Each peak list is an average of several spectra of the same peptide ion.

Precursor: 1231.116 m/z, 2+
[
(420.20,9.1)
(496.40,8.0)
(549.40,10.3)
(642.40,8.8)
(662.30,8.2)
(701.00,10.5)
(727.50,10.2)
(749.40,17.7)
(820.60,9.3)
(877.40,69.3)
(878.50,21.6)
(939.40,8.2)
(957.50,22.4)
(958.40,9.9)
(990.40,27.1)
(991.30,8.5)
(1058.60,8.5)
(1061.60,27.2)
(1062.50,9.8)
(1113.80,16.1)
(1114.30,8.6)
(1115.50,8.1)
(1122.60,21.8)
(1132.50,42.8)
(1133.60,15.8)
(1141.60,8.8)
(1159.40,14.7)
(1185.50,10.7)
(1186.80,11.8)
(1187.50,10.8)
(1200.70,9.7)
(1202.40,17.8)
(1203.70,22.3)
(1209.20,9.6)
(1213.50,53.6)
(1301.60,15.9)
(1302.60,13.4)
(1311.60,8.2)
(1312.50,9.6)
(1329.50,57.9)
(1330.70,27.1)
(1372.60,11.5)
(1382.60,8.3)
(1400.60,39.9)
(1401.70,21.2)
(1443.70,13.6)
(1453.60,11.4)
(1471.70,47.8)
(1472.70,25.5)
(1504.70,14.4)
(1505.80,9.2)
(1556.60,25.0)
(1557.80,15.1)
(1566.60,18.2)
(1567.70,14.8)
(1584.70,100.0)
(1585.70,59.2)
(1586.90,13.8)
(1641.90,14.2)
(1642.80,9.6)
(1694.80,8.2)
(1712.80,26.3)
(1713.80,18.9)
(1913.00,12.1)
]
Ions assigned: y4 (420.20) | y6 +IE (662.30) | y7 +S (749.40) | y9 +GA (877.40) | y10 +I (990.40) | y11 +A (1061.60) | y12 +A (1132.50) | y14 +AV (1302.60) | y16 +TT (1504.70) | b8 (957.50) | b10 +TT (1159.40) | b12 +AV (1329.50) | b13 +A (1400.60) | b13(2+) (701.00) | b14 +A (1471.70) | b15 +I (1584.70) | b16 +G (1641.90) | b17 +A (1712.80) | b19 +SI (1913.00) | b22(2+) +ESD (1122.60) | b8-H2O (939.40) | b10-H2O (1141.60) | b11-NH3 (1213.50) | b12-H2O (1311.60) | b12-NH3 (1312.50) | b13-H2O (1382.60) | b14-H2O (1453.60) | b17-H2O (1694.80) | a12 (1301.60) | a13 (1372.60) | a14 (1443.70) | y9 M+1 (878.50) | b8 M+1 (958.40) | y10 M+1 (991.30) | y11 M+1 (1062.50) | y12 M+1 (1133.60) | b12 M+1 (1330.70) | b13 M+1 (1401.70) | b14 M+1 (1472.70) | y16 M+1 (1505.80) | b15 M+1 (1585.70) | b16 M+1 (1642.80) | b17 M+1 (1713.80)
Assignment: RPLEC[Carbamidomethyl]ATETTAVAAIGASIESDAK
Certainty: near certain, 99%
Could also be: none
Modified residues: carbamidomethylation on C5
Molecular formula: C102H173N29O39S
Theoretical neutral mass: 2460.2166 Da
Intensity explained: 79%
Bonds covered: 12 of 23
Taxon: Schizosaccharomyces pombe
Residues whose order the peaks leave open: R1-E8, A11-V12, S21-D22, A23-K24

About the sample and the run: Taxon: Schizosaccharomyces pombe. Method used for fragmentation: CID. MS2 resolution: low (0.5 m/z tolerance).